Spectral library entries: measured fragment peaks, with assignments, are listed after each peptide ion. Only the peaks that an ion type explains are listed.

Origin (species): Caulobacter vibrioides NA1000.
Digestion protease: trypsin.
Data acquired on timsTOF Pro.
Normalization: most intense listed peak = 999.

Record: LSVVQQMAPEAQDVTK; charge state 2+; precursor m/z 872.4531
248.159 121 y2
282.180 145 b3-H2O
300.189 70 b3
347.233 40 y3
399.261 228 b4
499.328 40 a5
527.318 174 b5
637.367 91 b6-H2O
655.382 220 b6
661.346 115 y6
673.338 104 y12++
786.423 93 b7
840.424 111 b8-NH3
857.453 170 b8
887.447 999 y8
958.481 612 y9
1089.528 273 y10
1217.588 152 y11
1327.635 193 y12-H2O
1345.643 41 y12
1427.695 80 y13-NH3
1444.712 107 y13
Confidence: almost certain, 99%